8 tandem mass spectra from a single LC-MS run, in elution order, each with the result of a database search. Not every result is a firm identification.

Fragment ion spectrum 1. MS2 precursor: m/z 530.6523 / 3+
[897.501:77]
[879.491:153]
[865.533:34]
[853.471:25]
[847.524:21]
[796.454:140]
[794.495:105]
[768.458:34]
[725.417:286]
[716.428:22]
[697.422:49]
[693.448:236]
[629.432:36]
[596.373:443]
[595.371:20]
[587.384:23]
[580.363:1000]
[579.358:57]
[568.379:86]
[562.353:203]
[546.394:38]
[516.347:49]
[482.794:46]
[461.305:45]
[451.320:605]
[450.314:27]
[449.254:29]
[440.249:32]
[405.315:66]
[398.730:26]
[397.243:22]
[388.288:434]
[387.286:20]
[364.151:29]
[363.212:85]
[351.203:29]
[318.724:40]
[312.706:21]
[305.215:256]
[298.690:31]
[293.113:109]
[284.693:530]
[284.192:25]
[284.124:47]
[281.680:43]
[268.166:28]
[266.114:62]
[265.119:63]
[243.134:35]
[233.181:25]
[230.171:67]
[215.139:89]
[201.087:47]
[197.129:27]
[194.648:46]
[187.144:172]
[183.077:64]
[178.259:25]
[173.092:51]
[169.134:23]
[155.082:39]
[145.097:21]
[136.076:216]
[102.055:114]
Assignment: K(tmtpro)YEATLEK(tmtpro) (confidence 85%); or none of these (confidence 15%)
Error: +1.8 ppm | Explained intensity: 74% | Protein match: Albumin (Alb, P07724) | Residues: 376-383 | Measured neutral mass: 1588.935 Da | Order taken from the database: K1-Y2
Annotation: 102.055 imm(E) | 136.076 imm(Y) | 145.097 int(AT-CO) | 155.082 int(AT-H2O) | 173.092 int(AT) | 183.077 int(EA-H2O) | 187.144 int(TL-CO) | 197.129 int(TL-H2O) | 201.087 int(EA) | 215.139 int(TL) | 243.134 int(LE) | 265.119 int(YE-CO) | 281.680 y2-H2O 2+ | 293.113 int(YE) | 298.690 b2 2+ | 305.215 intact tag | 363.212 b3 2+ | 364.151 int(YEA) | 398.730 b4 2+ | 405.315 a1 | 440.249 b5-H2O 2+ | 449.254 b5 2+ | 451.320 y1 | 562.353 y2-H2O | 568.379 a2 | 580.363 y2 | 596.373 b2 | 693.448 y3 | 697.422 a3 | 725.417 b3 | 768.458 a4 | 794.495 y4 | 796.454 b4 | 847.524 y5-H2O | 865.533 y5 | 879.491 b5-H2O | 897.501 b5

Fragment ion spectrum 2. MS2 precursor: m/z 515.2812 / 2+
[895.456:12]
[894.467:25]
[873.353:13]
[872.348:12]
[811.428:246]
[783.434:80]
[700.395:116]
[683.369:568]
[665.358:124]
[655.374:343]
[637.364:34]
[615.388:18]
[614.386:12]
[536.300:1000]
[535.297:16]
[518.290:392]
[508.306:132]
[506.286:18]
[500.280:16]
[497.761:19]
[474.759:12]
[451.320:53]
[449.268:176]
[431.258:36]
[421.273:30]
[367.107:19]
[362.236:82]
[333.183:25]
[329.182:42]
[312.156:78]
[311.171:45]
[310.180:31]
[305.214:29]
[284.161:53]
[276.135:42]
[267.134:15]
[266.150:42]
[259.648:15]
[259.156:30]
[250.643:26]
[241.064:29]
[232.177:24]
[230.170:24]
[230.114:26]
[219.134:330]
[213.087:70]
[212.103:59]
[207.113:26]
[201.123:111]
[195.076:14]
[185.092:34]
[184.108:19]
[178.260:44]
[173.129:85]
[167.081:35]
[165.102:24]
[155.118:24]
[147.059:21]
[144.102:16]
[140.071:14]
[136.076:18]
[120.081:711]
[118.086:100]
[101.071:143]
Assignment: (tmtpro)-GSSFQTV (confidence 99%)
Error: +1.5 ppm | Explained intensity: 80% | Measured neutral mass: 1028.548 Da | Order taken from the database: none
Annotation: 101.071 imm(Q) | 118.086 y1 | 120.081 imm(F) | 201.123 y2-H2O | 212.103 int(QT-H2O) | 219.134 y2 | 230.114 int(QT) | 276.135 int(FQ) | 305.214 intact tag | 329.182 y3-H2O | 362.236 b1 | 421.273 a2 | 431.258 b2-H2O | 449.268 b2 | 508.306 a3 | 518.290 b3-H2O | 536.300 b3 | 655.374 a4 | 665.358 b4-H2O | 683.369 b4 | 783.434 a5 | 811.428 b5 | 894.467 b6-H2O | 895.456 b6-NH3

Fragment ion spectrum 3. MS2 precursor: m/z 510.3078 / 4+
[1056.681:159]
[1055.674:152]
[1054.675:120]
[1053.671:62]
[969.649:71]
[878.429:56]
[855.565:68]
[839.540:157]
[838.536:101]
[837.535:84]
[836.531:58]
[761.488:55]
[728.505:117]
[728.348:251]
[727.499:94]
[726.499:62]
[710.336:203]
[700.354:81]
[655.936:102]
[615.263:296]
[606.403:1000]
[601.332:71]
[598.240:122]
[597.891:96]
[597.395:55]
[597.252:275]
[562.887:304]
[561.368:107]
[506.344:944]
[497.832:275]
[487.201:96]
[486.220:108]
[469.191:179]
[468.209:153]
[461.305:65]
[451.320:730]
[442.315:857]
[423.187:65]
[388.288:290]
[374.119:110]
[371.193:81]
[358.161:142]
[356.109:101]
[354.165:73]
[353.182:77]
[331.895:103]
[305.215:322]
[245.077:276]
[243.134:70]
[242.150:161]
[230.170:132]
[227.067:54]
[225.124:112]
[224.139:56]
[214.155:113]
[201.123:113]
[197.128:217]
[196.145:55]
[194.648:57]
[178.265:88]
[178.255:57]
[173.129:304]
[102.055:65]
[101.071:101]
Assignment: QLEDELVSLQK(tmtpro)K(tmtpro) (confidence 99%)
Error: +2.6 ppm | Explained intensity: 77% | Protein match: Tropomyosin alpha-1 chain (Tpm1, P58771) | Residues: 38-49 | Measured neutral mass: 2037.202 Da | Order taken from the database: Q1-L2
Annotation: 101.071 a1 | 102.055 imm(E) | 173.129 int(SL-CO) | 201.123 int(SL) | 214.155 a2 | 224.139 b2-H2O | 225.124 b2-NH3 | 227.067 int(ED-H2O) | 242.150 b2 | 243.134 int(LE) | 245.077 int(ED) | 305.215 intact tag | 353.182 b3-H2O | 354.165 b3-NH3 | 356.109 int(EDE-H2O) | 358.161 int(LED) | 371.193 b3 | 374.119 int(EDE) | 442.315 y2 2+ | 451.320 y1 | 468.209 b4-H2O | 469.191 b4-NH3 | 486.220 b4 | 487.201 int(LEDE) | 497.832 y3-NH3 2+ | 506.344 y3 2+ | 561.368 int(QK(tmtpro)) | 562.887 y4 2+ | 597.252 b5-H2O | 597.395 y5-H2O 2+ | 597.891 y5-NH3 2+ | 598.240 b5-NH3 | 606.403 y5 2+ | 615.263 b5 | 655.936 y6 2+ | 700.354 a6 | 710.336 b6-H2O | 728.348 b6 | 761.488 int(SLQK(tmtpro))

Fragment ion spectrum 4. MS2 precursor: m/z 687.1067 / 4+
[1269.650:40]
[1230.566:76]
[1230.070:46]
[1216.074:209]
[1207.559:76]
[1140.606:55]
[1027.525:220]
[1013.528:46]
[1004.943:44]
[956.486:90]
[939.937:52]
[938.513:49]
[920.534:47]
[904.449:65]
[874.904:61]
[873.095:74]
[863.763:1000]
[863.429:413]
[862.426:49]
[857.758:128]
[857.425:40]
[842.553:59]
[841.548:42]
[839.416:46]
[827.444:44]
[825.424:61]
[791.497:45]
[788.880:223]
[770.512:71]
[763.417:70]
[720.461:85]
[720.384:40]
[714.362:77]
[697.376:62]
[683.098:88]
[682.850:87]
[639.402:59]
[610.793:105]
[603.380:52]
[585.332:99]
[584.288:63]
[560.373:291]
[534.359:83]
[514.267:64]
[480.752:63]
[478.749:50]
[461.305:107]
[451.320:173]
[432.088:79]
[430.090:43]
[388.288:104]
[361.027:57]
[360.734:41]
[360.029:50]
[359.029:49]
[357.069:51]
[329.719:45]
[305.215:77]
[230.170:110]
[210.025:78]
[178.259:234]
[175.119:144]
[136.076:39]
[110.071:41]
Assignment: none found
Measured neutral mass: 2744.398 Da

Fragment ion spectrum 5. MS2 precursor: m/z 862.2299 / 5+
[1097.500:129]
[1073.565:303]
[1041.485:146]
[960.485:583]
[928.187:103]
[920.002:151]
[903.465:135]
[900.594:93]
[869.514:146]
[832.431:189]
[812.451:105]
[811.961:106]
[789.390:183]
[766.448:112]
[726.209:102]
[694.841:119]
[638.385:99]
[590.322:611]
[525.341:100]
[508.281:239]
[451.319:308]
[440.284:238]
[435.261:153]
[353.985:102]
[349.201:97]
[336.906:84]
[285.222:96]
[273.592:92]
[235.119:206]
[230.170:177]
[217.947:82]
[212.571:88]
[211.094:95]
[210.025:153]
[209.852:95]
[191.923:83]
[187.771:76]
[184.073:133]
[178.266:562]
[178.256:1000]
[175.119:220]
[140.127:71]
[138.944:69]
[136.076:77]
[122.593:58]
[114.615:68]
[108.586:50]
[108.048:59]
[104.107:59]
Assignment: (tmtpro)-NGNPNGEGLPHWPEYDEK(tmtpro)EGYLQ(deam)IGATTQQAQR (confidence 50%); or (tmtpro)-NGNPNGEGLPHWPEYDEK(tmtpro)EGYLQIGATTQQAQR picked at isotope +1 (confidence 30%); or (tmtpro)-NGNPN(deam)GEGLPHWPEYDEK(tmtpro)EGYLQIGATTQQAQR (confidence 10%)
The 1 Da shift has two readings: isotope or deamidation.
Protein match: Carboxylic ester hydrolase (Ces1b, D3Z5G7) | Residues: 506-538 | Measured neutral mass: 4306.113 Da
Annotation (best match): 136.076 imm(Y) | 175.119 y1 | 590.322 b3 | 789.390 b12 2+ | 832.431 y7 | 903.465 y8 | 960.485 y9 | 1041.485 b16 2+ | 1073.565 y10 | 1097.500 b17-NH3 2+

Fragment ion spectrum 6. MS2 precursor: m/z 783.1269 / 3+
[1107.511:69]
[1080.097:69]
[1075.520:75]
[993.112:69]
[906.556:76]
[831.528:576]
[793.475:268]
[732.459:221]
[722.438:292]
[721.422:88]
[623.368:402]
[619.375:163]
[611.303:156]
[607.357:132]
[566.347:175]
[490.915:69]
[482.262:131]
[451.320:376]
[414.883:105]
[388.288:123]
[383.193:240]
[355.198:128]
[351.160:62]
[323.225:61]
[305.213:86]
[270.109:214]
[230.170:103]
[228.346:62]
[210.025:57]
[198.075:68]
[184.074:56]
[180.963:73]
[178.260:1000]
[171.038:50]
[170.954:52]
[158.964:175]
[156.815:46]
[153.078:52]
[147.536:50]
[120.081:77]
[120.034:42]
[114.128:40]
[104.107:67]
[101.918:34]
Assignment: AK(tmtpro)DIVPGDIVEIAVGDK(tmtpro) (confidence 99%)
Error: -2.8 ppm | Explained intensity: 55% | Protein match: Sarcoplasmic/endoplasmic reticulum calcium ATPase 2 (Atp2a2, O55143) | Residues: 142-158 | Measured neutral mass: 2346.359 Da | Order taken from the database: A1-D3, P6-I9, V10-E11
Annotation: 270.109 int(PGD) | 305.213 intact tag | 383.193 int(PGDI) | 451.320 y1 | 482.262 int(PGDIV) | 566.347 y2 | 607.357 b9 2+ | 611.303 int(PGDIVE) | 619.375 b3 | 623.368 y3 | 721.422 b11 2+ | 722.438 y4 | 732.459 b4 | 793.475 y5 | 831.528 b5 | 906.556 y6

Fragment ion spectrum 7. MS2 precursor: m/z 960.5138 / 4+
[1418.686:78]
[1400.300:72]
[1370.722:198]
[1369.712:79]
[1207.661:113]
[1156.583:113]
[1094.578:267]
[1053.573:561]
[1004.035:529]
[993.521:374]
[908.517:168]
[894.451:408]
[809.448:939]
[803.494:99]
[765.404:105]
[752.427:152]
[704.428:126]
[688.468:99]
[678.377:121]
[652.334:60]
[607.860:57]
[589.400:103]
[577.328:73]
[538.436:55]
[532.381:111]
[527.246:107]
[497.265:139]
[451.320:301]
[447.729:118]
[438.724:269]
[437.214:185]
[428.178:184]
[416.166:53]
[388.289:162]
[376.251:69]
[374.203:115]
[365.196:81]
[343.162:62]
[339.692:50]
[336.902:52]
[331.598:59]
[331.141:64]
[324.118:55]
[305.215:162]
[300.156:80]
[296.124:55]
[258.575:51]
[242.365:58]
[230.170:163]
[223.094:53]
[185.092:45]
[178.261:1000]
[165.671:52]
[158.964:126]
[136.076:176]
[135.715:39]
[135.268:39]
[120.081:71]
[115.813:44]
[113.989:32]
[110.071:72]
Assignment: (tmtpro)-ASNTSEVYFDGVK(tmtpro)VPSENVLGEVGD(-h2o)GFK(tmtpro) (confidence 85%); or none of these (confidence 15%)
Error: +0.4 ppm | Explained intensity: 60% | Protein match: Very long-chain specific acyl-CoA dehydrogenase, mitochondrial (Acadvl, P50544) | Residues: 305-332 | Measured neutral mass: 3838.026 Da | Order taken from the database: S2-N3, F9-D10, G11-K13, P15-V19, G21-E22, D25-F27
Annotation: 120.081 imm(F) | 136.076 imm(Y) | 185.092 int(PS) | 300.156 int(LGE) | 305.215 intact tag | 343.162 int(ENV) | 376.251 b1 | 428.178 int(PSEN) | 451.320 y1 | 527.246 int(PSENV) | 532.381 int(VK(tmtpro)) | 577.328 b3 | 589.400 int(GVK(tmtpro)) | 678.377 b4 | 688.468 int(GVK(tmtpro)V) | 704.428 int(DGVK(tmtpro)) | 752.427 y4 | 765.404 b5 | 809.448 y5 | 894.451 b6 | 908.517 y6 | 993.521 b7 | 1004.035 b13 2+ | 1053.573 b14 2+ | 1094.578 y8 | 1156.583 b8 | 1207.661 y9 | 1418.686 b10

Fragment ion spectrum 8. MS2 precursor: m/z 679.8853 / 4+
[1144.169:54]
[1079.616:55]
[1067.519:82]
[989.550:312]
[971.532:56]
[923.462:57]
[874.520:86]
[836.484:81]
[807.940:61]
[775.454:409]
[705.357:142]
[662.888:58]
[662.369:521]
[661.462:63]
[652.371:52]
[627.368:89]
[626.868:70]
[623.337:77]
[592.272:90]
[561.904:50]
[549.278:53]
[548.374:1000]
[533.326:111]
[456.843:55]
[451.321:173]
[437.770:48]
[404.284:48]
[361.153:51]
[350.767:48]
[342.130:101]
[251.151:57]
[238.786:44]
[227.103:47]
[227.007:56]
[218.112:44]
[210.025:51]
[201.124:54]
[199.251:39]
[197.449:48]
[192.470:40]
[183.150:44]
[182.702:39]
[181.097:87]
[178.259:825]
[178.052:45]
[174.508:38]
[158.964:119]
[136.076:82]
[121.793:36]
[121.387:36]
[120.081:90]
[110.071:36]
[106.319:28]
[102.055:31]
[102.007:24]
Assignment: (tmtpro)-VEEIVDIGSFAPEDIHIPK(tmtpro) (confidence 99%)
Error: +5.2 ppm | Explained intensity: 58% | Protein match: Succinyl-CoA:3-ketoacid coenzyme A transferase 1, mitochondrial (Oxct1, Q9D0K2) | Residues: 245-263 | Measured neutral mass: 2715.512 Da | Order taken from the database: G8-A11, P12-H16
Annotation: 102.055 imm(E) | 110.071 imm(H) | 120.081 imm(F) | 227.103 int(PE) | 251.151 int(IH) | 342.130 int(PED) | 404.284 b1 | 451.321 y1 | 533.326 b2 | 548.374 y2 | 592.272 int(PEDIH) | 626.868 y8 2+ | 627.368 y8 2+ isotope | 661.462 y3 | 662.369 b3 | 705.357 int(PEDIHI) | 775.454 b4 | 807.940 y12 2+ | 874.520 b5 | 971.532 y15 2+ | 989.550 b6

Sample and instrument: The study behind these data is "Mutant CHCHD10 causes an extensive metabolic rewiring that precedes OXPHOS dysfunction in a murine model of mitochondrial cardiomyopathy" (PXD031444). The analysed material came from Mus musculus. Experimental condition: material: heart. Cleaved with trypsin. MS/MS on Orbitrap Fusion Lumos, fragmentation by HCD.